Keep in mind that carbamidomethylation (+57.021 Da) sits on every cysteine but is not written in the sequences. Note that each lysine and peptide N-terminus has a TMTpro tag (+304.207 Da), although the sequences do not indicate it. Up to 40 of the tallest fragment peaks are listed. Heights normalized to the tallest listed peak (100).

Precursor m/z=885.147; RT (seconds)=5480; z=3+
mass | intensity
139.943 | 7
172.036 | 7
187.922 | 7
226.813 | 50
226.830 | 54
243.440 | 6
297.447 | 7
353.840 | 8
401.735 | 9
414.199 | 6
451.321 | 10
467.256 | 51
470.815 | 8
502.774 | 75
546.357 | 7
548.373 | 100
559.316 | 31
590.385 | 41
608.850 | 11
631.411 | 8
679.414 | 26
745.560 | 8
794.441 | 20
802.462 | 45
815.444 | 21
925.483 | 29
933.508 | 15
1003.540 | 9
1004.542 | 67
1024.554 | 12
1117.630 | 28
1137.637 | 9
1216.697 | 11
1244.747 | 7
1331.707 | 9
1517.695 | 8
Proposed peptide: ALTPDMAIVDANLVMDMPK
Confidence: 0.99
Backbone bonds with an ion: 13 of 18 | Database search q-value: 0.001 | Precursor neutral mass: 2652.419 Da | Order not fixed by the main ion series: A1-T3, P4-D5, D10-N12
Annotated peaks:
mz,ion
548.37,y2
1004.54,b7
802.46,b5
590.39,b3
925.48,y5
1117.63,b8
679.41,y3
794.44,y4
933.51,b6
1024.55,y6
1216.70,b9
451.32,y1
1137.64,y7
414.20,internal DANL

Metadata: The protease here was trypsin. Spectra were acquired on Orbitrap Fusion Lumos.